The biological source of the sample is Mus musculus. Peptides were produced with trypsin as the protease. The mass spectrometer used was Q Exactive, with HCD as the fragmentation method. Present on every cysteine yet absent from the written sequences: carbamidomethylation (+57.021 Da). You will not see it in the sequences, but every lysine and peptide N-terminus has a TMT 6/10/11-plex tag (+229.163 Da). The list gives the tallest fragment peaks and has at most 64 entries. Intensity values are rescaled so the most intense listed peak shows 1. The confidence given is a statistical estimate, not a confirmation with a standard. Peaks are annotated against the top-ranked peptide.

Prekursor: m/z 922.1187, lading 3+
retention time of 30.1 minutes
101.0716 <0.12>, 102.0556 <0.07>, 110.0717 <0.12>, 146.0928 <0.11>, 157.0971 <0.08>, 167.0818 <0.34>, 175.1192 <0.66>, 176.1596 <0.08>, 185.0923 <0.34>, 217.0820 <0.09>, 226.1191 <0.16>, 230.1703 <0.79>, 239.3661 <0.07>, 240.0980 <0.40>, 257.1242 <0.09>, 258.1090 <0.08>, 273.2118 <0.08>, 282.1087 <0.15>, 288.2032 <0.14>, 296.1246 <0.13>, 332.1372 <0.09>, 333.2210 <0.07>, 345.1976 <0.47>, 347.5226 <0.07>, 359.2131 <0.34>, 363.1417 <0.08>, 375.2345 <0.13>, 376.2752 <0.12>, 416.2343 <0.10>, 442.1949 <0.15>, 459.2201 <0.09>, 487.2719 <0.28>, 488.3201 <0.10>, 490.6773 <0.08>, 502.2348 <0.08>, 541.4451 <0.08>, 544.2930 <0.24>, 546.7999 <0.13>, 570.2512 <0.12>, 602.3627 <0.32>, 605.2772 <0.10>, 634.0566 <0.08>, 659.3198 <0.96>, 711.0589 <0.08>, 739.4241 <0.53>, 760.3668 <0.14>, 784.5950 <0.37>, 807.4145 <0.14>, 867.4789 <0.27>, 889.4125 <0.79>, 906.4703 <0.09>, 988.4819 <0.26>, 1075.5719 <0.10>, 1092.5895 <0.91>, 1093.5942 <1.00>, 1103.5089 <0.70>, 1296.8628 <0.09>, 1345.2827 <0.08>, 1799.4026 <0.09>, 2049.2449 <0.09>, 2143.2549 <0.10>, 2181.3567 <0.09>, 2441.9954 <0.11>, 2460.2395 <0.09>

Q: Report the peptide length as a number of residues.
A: Length: 23 residues.

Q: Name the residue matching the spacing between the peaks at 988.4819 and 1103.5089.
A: The gap is 115.0270, which matches aspartate (D), residue mass 115.0269.

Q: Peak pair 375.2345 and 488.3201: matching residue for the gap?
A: Between the peaks lies a gap of 113.0856, matching leucine or isoleucine (L/I), for which the residue mass is 113.0841.

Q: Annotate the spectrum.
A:
175.1192 → y1
288.2032 → y2
375.2345 → y3
488.3201 → y4
602.3627 → y5
739.4241 → y6
867.4789 → y7
1092.5895 → y9
546.7999 → y9++
359.2131 → b1
416.2343 → b2
487.2719 → b3
544.2930 → b4
659.3198 → b5
760.3668 → b6
889.4125 → b7
988.4819 → b8
1103.5089 → b9
1075.5719 → y9-NH3
157.0971 → int(PS-CO)
167.0818 → int(PS-H2O)
185.0923 → int(PS)
217.0820 → int(DT)
226.1191 → int(QP)
240.0980 → int(EQ-H2O)
257.1242 → int(QQ)
258.1090 → int(EQ)
442.1949 → int(PSEQ)
570.2512 → int(PSEQQ)
605.2772 → int(PQQHN)
101.0716 → imm(Q)
102.0556 → imm(E)
110.0717 → imm(H)
230.1703 → intact tag
1093.5942 → y9 isotope

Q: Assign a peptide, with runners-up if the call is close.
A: EGAGDTEVDPSEQQPQQHNLSLR (0.99)

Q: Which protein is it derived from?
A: Death-inducer obliterator 1 (Dido1, Q8C9B9), residues 38 to 60.

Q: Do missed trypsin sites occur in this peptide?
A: Zero.